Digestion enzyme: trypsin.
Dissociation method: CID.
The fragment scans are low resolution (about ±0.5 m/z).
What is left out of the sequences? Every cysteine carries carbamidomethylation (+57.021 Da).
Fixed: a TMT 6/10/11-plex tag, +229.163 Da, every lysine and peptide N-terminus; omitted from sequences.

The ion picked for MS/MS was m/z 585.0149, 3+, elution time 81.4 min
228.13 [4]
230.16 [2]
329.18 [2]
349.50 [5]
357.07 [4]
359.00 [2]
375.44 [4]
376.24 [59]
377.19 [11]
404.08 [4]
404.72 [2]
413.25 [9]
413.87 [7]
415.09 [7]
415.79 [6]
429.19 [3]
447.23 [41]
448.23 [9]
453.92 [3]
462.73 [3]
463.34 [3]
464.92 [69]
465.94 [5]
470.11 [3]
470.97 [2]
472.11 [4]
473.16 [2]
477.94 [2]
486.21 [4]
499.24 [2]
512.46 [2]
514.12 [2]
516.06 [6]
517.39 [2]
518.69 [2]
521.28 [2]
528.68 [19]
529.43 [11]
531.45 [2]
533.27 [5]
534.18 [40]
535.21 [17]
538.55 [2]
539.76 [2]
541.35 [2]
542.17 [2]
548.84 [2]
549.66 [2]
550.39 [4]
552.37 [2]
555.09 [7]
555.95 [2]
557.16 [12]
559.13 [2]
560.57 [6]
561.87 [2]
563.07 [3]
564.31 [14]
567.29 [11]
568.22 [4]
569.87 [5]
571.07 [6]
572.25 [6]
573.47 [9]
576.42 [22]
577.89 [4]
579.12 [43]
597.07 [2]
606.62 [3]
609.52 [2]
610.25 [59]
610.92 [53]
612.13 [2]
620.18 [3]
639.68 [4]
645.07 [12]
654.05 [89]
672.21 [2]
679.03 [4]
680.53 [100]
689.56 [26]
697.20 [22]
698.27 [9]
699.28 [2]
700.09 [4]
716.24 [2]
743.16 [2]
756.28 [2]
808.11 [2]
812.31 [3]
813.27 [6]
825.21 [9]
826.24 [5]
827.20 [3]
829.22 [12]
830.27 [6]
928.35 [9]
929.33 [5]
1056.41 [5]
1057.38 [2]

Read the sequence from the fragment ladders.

At charge 3+, a precursor m/z of 585.0149 gives a neutral mass of 1752.023 Da.

Take water plus a proton (19.018) as the start and read the y series from the C-terminus:
y1 376.24: +357.22 = K(+229.16)
y2 447.23: +70.99 = A
y3 534.18: +86.95 = S
y4 697.20: +163.02 = Y
y5 825.21: +128.01 = Q
Whole peptide (MH+) minus the last y ion: 927.82 = a stretch of undetermined residues

b series, reading in from the N-terminus, initial value a proton (1.007):
b ion 716.24: +715.23 = a gap that may be E + K(+229.16), after taking off the terminal +229.16 (this step gives no order)
b ion 829.22: +112.98 = L/I
b ion 928.35: +99.13 = V
b ion 1056.41: +128.06 = Q

Putting the steps together: <715.23>LVQYSAK. This is not a full sequence. L = Leu or Ile.

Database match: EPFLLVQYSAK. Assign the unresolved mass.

[TMT6plex]-EPFL accounts for the 715.23 gap (calc. 715.411).
Calculated mass 1752.023 Da; observed 1752.023 Da.

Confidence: near certain
Fragment matches:
* 376.24 = y1
* 377.19 = y1+i
* 413.25 = y5(2+)
* 447.23 = y2
* 448.23 = y2+i
* 462.73 = y6(2+)
* 464.92 = b6(2+)
* 528.68 = b7(2+)
* 534.18 = y3
* 535.21 = y3+i
* 567.29 = y8-NH3(2+) or y8-H2O(2+)
* 579.12 = parent-H2O(3+)
* 610.25 = b8(2+)
* 654.05 = b9(2+)
* 680.53 = b10-H2O(2+)
* 689.56 = b10(2+)
* 697.20 = y4
* 698.27 = y4+i
* 716.24 = b4
* 825.21 = y5
* 826.24 = y5+i
* 829.22 = b5
* 830.27 = b5+i
* 928.35 = b6
* 929.33 = b6+i
* 1056.41 = b7
* 1057.38 = b7+i